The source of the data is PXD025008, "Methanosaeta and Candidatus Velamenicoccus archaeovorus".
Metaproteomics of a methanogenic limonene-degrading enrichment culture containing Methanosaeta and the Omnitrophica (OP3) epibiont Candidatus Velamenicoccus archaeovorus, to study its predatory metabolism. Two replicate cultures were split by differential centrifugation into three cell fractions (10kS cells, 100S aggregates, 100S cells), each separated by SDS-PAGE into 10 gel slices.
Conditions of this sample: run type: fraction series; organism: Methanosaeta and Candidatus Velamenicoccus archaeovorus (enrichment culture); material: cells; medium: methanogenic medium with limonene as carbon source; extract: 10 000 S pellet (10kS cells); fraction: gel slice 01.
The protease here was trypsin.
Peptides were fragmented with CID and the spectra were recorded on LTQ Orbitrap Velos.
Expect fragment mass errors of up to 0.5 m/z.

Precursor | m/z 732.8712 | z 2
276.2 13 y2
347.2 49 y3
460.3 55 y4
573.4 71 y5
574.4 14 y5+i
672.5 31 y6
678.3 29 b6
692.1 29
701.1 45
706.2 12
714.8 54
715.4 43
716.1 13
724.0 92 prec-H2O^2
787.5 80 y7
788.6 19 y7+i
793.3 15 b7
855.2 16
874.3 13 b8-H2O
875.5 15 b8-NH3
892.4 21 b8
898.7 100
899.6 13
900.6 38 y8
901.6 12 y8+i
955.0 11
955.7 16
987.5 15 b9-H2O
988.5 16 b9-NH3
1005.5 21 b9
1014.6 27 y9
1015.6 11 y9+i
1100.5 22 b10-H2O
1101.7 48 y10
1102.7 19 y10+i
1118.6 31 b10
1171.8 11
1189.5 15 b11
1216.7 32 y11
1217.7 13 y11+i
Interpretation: M(+15.99)TDSNLDVLLATR
P(correct): 99%
Not ruled out: none
Modified residues: oxidation on M1; Formula: C60H105N17O23S; Monoisotopic mass: 1463.7290 Da; Mass error: -0.8 ppm; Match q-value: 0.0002; Neutral mass: 1463.728 Da; Stretches of unproven order: M1-T2, T12-R13